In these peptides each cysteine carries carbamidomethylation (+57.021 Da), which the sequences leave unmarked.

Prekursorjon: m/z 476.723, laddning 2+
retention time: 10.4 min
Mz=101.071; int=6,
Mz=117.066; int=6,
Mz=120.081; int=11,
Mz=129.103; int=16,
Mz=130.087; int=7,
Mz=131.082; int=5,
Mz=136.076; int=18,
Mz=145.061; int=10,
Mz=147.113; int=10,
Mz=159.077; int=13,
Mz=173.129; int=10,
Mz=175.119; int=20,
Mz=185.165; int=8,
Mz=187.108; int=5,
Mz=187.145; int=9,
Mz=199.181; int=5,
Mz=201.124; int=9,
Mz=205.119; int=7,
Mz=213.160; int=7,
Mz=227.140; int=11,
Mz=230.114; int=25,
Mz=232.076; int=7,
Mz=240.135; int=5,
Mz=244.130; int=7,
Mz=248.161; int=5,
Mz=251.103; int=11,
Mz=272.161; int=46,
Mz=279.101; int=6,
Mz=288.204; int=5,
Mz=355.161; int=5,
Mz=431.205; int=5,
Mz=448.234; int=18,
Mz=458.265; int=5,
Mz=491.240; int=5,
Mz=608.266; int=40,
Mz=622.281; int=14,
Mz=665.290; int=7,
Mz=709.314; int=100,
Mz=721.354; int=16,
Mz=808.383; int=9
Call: SGVTCCLR
Chance of being right: 99%
Theoretical neutral mass: 951.4266 Da
Cleavages seen: 6 of 7
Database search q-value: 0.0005
Measured neutral mass: 951.431 Da
Peak annotations: 709.314 -> y5, 608.266 -> y4, 175.119 -> y1, 448.234 -> y3, 145.061 -> b2, 173.129 -> internal-VT-CO, 201.124 -> internal-VT, 808.383 -> y6, 244.130 -> b3, 117.066 -> a2, 431.205 -> y3-NH3, 355.161 -> y5++, 288.204 -> y2

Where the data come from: Origin (species): Arabidopsis thaliana. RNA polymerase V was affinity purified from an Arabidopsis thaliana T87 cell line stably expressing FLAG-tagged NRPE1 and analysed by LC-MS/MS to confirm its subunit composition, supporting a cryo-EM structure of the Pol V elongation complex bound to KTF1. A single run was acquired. Anti-FLAG affinity purification of Pol V from T87 cells, anion exchange, filter-aided urea/IAA processing, trypsin digestion; C18 nanoLC 60 min gradient, Q Exactive data-dependent top 10 HCD. The sample: strain: T87 cell line; material: cultured cells; genotype: stably expressing 3xFLAG-10xHis-NRPE1 and GFP; extract: anti-FLAG affinity purified Pol V complex; medium: JPL3 medium. Enzyme: trypsin. For these measurements the instrument was Q Exactive and fragmentation was done by HCD.